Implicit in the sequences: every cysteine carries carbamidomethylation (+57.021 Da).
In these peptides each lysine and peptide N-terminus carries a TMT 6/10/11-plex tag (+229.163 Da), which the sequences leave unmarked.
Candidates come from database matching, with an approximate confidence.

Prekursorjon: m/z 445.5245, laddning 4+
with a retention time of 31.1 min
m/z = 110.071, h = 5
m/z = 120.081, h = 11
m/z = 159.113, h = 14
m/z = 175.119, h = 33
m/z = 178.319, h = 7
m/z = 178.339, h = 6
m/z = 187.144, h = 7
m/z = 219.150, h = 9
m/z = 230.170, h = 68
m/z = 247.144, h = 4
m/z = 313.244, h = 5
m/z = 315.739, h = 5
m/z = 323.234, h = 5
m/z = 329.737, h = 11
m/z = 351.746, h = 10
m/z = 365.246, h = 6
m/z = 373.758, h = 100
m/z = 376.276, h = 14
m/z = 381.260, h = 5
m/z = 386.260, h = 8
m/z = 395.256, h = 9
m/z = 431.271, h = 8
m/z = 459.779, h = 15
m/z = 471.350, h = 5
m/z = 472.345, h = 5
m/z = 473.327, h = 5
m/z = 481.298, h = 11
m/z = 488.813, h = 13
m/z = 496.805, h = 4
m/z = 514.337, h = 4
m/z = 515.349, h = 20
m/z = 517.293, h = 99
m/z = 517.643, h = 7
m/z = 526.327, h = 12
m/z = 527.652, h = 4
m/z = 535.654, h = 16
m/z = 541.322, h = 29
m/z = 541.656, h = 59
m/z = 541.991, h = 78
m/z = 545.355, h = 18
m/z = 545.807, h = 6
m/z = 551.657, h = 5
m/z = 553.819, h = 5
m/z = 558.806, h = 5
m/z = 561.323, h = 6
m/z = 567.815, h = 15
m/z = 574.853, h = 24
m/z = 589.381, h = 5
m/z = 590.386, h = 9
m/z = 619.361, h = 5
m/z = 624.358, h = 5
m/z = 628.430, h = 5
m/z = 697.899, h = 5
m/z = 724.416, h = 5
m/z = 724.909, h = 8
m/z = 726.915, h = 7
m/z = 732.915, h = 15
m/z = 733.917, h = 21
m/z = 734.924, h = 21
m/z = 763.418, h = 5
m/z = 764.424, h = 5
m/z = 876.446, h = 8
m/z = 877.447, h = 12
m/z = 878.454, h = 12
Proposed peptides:
- AKMEDTLKR - 0.99
PTMs: only the fixed ones
Monoisotopic mass: 1778.0693 Da
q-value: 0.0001
Protein: Glycine--tRNA ligase (GARS1, P41250)
Position in protein: 122-130
Explained peaks:
m/z 373.758: y4²⁺
m/z 517.293: b5²⁺
m/z 230.170: intact tag
m/z 175.119: y1
m/z 515.349: y2-NH3
m/z 459.779: b4²⁺
m/z 567.815: b6²⁺
m/z 329.737: b2²⁺
m/z 395.256: b3²⁺
m/z 431.271: y5²⁺
m/z 365.246: y4-NH3²⁺
m/z 558.806: b6-H2O²⁺
m/z 628.430: y3-NH3
m/z 323.234: y3²⁺
m/z 624.358: b7²⁺

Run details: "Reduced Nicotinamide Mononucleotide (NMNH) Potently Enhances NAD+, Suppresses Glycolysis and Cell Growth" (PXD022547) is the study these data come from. Organism: Homo sapiens. For digestion, trypsin was used. MS2 spectra: HCD, acquired on Orbitrap Fusion Lumos.